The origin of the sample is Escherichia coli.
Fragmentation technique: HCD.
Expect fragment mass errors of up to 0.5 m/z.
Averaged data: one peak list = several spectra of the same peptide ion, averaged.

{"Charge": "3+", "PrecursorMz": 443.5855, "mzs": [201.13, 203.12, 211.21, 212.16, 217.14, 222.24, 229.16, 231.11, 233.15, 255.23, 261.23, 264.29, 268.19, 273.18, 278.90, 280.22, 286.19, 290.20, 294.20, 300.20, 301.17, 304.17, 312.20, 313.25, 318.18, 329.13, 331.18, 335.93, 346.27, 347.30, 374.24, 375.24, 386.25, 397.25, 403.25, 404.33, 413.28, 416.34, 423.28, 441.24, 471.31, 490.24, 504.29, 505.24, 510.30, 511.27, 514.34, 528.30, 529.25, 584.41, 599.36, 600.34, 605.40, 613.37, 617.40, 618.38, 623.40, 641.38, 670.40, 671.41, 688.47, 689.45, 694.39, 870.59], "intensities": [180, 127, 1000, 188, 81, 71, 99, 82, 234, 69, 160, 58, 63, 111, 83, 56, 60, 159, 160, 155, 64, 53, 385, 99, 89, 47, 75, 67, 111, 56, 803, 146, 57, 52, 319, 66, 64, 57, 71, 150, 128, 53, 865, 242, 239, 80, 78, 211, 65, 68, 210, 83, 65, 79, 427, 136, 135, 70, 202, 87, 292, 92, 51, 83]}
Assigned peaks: 290.20 is y2, 403.25 is y3, 504.29 is y4, 617.40 is y5, 688.47 is y6, 211.21 is b2, 312.20 is b3, 441.24 is b4, 528.30 is b5, 641.38 is b6, 273.18 is y2-NH3, 386.25 is y3-NH3, 599.36 is y5-H2O, 670.40 is y6-H2O, 870.59 is y8-H2O, 294.20 is b3-H2O, 423.28 is b4-H2O, 510.30 is b5-H2O, 623.40 is b6-H2O, 694.39 is b7-H2O, 505.24 is y4 iso1, 511.27 is b5-H2O iso1, 529.25 is b5 iso1, 618.38 is y5 iso1, 671.41 is y6-H2O iso1, 689.45 is y6 iso1
Putative peptide: PLTESLALTIDR (confidence 0.99)
Modified residues: none
Explained intensity: 59%
Bond coverage: 9 of 11
Organism: Escherichia coli